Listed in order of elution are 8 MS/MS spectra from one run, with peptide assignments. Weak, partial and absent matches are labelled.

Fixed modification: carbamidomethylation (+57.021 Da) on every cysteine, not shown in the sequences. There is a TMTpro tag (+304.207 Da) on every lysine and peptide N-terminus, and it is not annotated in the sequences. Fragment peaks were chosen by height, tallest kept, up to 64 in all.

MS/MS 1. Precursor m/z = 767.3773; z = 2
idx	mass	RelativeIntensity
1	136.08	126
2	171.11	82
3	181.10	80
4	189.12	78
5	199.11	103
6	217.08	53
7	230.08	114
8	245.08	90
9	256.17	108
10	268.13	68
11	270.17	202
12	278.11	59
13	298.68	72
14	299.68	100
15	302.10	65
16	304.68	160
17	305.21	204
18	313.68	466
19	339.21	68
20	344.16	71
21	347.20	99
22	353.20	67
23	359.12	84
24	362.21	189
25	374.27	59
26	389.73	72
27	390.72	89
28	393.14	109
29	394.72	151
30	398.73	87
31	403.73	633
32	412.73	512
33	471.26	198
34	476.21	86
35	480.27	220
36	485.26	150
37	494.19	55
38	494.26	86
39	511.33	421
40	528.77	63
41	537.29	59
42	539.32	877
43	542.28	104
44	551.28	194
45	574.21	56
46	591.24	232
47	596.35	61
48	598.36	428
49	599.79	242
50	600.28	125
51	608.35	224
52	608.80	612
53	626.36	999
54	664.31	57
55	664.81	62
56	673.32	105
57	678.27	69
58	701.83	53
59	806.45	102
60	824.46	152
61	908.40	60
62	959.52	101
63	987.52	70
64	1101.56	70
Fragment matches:
189.12 → y2 +GL
908.40 → y8
539.32 → b2 +PH
626.36 → b3 +S
824.46 → b5 +PT
412.73 → b5^2+
987.52 → b6 +Y
494.26 → b6^2+
1101.56 → b7 +N
551.28 → b7^2+
608.80 → b8^2+ +D
673.32 → b9^2+ +E
701.83 → b10^2+ +G
171.11 → y2-H2O
608.35 → b3-H2O
806.45 → b5-H2O
403.73 → b5-H2O^2+
485.26 → b6-H2O^2+
542.28 → b7-H2O^2+
599.79 → b8-H2O^2+
600.28 → b8-NH3^2+
664.31 → b9-H2O^2+
664.81 → b9-NH3^2+
374.27 → a1
511.33 → a2
598.36 → a3
959.52 → a6
181.10 → internal PT-H2O
199.11 → internal PT
217.08 → internal DE-CO
230.08 → internal ND
245.08 → internal DE
278.11 → internal YN
302.10 → internal DEG
359.12 → internal NDE
393.14 → internal YND
476.21 → internal PTYN
494.19 → internal TYND
591.24 → internal PTYND
136.08 → immonium Y
305.21 → whole tag
Proposed sequence: PHSPTYNDEGL
Conf.: very strong
Other possibilities: none
Molecular formula: C61[13C]7H101N15[15N]2O23
Share of listed intensity explained: 74%

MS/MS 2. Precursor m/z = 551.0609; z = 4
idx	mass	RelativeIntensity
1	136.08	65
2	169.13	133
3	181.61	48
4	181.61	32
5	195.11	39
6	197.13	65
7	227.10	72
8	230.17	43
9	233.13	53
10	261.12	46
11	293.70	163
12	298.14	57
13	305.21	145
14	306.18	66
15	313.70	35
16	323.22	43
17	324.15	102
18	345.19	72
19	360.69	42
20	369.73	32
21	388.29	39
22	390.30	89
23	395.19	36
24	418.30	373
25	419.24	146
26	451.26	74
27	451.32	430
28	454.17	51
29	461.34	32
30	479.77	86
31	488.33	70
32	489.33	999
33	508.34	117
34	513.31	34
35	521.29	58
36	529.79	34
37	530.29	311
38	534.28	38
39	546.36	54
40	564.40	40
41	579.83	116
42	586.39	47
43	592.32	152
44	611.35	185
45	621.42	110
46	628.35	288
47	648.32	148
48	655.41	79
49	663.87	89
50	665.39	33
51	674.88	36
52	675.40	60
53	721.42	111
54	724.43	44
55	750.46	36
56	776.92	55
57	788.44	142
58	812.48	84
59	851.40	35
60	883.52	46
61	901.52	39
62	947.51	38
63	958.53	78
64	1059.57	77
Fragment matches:
451.32 → y1 +K
611.35 → y2 +C
306.18 → y2^2+
724.43 → y3 +L
418.30 → b1 +L
546.36 → b2 +Q
675.40 → b3 +E
947.51 → b6 +SGQ
390.30 → a1
305.21 → whole tag
Proposed sequence: LQESGQVTISELCK with an M+1 precursor
Conf.: strong
Other possibilities: IAPPEAPITGYMFGK with an M+1 precursor (very weak)
Molecular formula: C82[13C]14H164N20[15N]4O31S
Share of listed intensity explained: 22%

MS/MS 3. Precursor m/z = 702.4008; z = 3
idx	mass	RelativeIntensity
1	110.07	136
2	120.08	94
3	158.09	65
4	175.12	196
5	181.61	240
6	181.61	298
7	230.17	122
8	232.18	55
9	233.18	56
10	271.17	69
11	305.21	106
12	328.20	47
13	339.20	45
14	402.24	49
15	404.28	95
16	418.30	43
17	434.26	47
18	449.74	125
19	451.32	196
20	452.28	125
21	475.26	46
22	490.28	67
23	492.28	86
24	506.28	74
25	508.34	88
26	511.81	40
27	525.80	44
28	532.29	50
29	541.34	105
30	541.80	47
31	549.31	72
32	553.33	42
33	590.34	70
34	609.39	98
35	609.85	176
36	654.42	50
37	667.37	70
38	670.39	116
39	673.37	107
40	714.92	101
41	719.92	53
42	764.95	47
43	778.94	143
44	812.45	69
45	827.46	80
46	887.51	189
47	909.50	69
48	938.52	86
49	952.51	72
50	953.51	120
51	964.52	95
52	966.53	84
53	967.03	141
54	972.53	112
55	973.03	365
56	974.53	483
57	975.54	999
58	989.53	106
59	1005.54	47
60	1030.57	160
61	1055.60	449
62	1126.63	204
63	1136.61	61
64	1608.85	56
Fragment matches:
175.12 → y1 +R
402.24 → y4 +GGL
549.31 → y5 +F
887.51 → y8 +PLQ
1055.60 → y10 +PA
1126.63 → y11 +A
719.92 → y13^2+ +QR(me2)
827.46 → y15^2+ +TN
452.28 → b1 +F
553.33 → b2 +T
667.37 → b3 +N
490.28 → b5^2+ +QR(me2)
525.80 → b6^2+ +A
609.85 → b8^2+ +PA
714.92 → b10^2+ +PL
778.94 → b11^2+ +Q
909.50 → b14^2+ +FGG
158.09 → y1-NH3
271.17 → y2-NH3
328.20 → y3-NH3
532.29 → y5-NH3
339.20 → internal PLQ
120.08 → immonium F
305.21 → whole tag
Proposed sequence: FTNQR(me2)APAPLQFGGLR
Conf.: strong
Other possibilities: none
Molecular formula: C90[13C]7H154N26[15N]2O24
Share of listed intensity explained: 32%

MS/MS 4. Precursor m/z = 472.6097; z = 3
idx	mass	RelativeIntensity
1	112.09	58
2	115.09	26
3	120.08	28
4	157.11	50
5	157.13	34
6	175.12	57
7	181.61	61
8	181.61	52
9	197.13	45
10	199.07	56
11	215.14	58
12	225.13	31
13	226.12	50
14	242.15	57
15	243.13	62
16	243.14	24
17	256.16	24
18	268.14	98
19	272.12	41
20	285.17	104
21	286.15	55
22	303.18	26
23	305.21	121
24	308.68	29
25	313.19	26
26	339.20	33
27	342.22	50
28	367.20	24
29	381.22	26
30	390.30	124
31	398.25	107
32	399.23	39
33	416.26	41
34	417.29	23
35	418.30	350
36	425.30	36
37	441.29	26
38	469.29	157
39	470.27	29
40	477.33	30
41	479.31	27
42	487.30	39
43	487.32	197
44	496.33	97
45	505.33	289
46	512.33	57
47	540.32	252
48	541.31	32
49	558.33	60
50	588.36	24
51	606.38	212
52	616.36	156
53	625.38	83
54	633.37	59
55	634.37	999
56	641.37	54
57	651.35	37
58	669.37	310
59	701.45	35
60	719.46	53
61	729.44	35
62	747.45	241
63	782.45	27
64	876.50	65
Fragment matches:
175.12 → y1 +R
303.18 → y2 +Q
416.26 → y3 +L
487.30 → y4 +A
558.33 → y5 +A
669.37 → y6 +E(-h2o)
782.45 → y7 +L
418.30 → b1 +L
505.33 → b2 +S
634.37 → b3 +E
747.45 → b4 +L
157.11 → y1-H2O
285.17 → y2-H2O
286.15 → y2-NH3
398.25 → y3-H2O
399.23 → y3-NH3
469.29 → y4-H2O
470.27 → y4-NH3
541.31 → y5-NH3
651.35 → y6-H2O
487.32 → b2-H2O
616.36 → b3-H2O
729.44 → b4-H2O
390.30 → a1
477.33 → a2
606.38 → a3
719.46 → a4
215.14 → internal EL-CO
242.15 → internal LQ
243.13 → internal EL
256.16 → internal AAL
313.19 → internal ALQ
367.20 → internal LE(-h2o)AA
112.09 → immonium R-NH3
305.21 → whole tag
Proposed sequence: LSELE(-h2o)AALQR
Conf.: moderate
Other possibilities: none

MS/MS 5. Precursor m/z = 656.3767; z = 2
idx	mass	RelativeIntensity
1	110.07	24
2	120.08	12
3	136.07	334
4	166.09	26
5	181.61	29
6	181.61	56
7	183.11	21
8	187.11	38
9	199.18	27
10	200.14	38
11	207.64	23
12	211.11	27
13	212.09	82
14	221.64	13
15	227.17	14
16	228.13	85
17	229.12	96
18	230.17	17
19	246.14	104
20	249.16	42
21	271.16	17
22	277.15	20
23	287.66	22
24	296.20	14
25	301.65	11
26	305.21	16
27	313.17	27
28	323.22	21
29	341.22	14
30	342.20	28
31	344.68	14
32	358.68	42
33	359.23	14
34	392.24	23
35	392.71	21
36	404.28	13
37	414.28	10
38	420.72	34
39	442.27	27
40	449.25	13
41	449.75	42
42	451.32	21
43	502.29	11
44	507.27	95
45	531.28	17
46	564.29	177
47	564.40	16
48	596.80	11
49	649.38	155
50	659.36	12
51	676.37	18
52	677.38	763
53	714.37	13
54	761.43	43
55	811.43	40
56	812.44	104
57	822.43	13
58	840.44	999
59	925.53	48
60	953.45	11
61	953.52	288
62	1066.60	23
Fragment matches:
246.14 → y2 +NL
359.23 → y3 +I
392.24 → b1 +S
507.27 → b2 +D
564.29 → b3 +G
677.38 → b4 +I
840.44 → b5 +Y
953.52 → b6 +I
1066.60 → b7 +I
228.13 → y2-H2O
229.12 → y2-NH3
341.22 → y3-H2O
342.20 → y3-NH3
659.36 → b4-H2O
822.43 → b5-H2O
649.38 → a4
812.44 → a5
925.53 → a6
199.18 → internal II-CO
227.17 → internal II
249.16 → internal IY-CO
277.15 → internal IY
136.07 → immonium Y
305.21 → whole tag
Proposed sequence: SDGIYIINL
Conf.: very strong
Other possibilities: none
Molecular formula: C54[13C]7H99N11[15N]2O18
Share of listed intensity explained: 79%

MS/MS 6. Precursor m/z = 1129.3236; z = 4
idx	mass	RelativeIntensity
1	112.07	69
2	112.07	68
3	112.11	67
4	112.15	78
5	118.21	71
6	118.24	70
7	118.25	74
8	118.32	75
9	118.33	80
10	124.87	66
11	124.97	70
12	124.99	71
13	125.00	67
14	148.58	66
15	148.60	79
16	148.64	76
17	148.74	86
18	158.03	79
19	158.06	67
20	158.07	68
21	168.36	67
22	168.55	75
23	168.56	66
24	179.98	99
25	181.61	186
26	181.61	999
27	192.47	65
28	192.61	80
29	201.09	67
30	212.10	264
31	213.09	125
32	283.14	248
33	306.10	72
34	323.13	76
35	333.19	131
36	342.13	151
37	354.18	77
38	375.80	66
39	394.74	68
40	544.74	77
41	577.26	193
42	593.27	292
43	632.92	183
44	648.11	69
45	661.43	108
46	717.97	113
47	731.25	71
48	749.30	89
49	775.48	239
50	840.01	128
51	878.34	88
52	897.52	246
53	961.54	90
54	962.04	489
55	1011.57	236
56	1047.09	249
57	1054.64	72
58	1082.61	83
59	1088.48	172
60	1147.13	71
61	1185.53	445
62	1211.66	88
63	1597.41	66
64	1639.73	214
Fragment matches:
333.19 → y3 +ASR
577.26 → y5 +ED
749.30 → y7 +GD
878.34 → y8 +E
1088.48 → y10 +PL
544.74 → y10^2+
1185.53 → y11 +P
593.27 → y11^2+
1639.73 → y15
632.92 → b6^2+
661.43 → b7^2+ +G
717.97 → b8^2+ +I
775.48 → b9^2+ +D
840.01 → b10^2+ +E
897.52 → b11^2+ +D
962.04 → b12^2+ +E
1011.57 → b13^2+ +V
1047.09 → b14^2+ +A
1082.61 → b15^2+ +A
1147.13 → b16^2+ +E
1211.66 → b17^2+ +E
201.09 → internal AE
212.10 → internal PN
213.09 → internal PD
283.14 → internal PNA
342.13 → internal PDE
354.18 → internal PNAA
Proposed sequence: MIKLGLGIDEDEVAAEEPNAAVPDEIPPLEGDEDASR with an M+1 precursor
Conf.: very strong
Other possibilities: none
Molecular formula: C182[13C]14H316N44[15N]4O70S
Share of listed intensity explained: 57%

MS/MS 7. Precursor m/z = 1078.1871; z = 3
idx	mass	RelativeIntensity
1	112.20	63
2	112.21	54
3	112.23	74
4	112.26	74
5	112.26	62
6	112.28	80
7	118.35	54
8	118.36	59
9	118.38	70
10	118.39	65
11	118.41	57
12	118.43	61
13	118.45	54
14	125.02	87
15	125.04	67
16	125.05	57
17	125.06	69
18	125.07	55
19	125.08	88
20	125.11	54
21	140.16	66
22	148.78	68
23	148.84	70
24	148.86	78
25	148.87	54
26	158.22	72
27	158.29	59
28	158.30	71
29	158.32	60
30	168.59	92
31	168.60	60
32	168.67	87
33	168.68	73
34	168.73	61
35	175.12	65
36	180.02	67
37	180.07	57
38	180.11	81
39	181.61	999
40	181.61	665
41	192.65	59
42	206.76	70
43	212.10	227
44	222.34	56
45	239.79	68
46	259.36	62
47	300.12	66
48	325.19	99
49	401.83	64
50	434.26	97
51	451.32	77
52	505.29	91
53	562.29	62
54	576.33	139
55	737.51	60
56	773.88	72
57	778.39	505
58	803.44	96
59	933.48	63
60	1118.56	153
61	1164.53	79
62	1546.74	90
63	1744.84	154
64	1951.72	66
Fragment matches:
175.12 → y1 +R
562.29 → y5
803.44 → y7 +QL
1118.56 → y9 +WE
434.26 → b1 +E
505.29 → b2 +A
576.33 → b3 +A
778.39 → b5 +SD
1164.53 → b9
Proposed sequence: EAASDPSDSPNLPTPGSWWEQLTQASR with an M+1 precursor
Conf.: strong
Other possibilities: none
Molecular formula: C134[13C]7H212N36[15N]2O49
Share of listed intensity explained: 19%

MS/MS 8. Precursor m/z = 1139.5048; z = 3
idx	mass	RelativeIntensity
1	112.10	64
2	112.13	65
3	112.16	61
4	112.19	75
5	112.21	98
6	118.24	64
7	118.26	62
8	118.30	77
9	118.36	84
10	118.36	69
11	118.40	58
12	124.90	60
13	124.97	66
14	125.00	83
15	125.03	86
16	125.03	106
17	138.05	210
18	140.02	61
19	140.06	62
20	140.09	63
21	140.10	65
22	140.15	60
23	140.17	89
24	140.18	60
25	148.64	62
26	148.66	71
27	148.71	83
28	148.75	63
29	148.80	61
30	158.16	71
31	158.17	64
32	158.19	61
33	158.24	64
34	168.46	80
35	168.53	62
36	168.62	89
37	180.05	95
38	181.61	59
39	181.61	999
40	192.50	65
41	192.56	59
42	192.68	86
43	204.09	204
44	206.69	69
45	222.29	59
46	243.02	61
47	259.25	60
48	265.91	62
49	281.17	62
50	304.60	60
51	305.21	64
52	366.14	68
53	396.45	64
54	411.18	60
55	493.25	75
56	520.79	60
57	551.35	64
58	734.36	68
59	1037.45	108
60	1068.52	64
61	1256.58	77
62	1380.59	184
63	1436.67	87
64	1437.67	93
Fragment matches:
493.25 → y4
1068.52 → y10
1256.58 → y12 +GM
734.36 → b4
1037.45 → b7 +GMD
1380.59 → b10 +IDD
1436.67 → y14-CH4SO
305.21 → whole tag
1437.67 → y14-CH4SO M+1
Proposed sequence: NGEEGMDIDDPFSGFPM(ox)GMGGFTNVNFGR with an M+1 precursor
Conf.: weak
Other possibilities: none

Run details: Source organism: Homo sapiens. Conditions of this sample: material: Merkel cell carcinoma cells. Cleaved with trypsin. Note that the data were acquired on Orbitrap Eclipse with HCD fragmentation.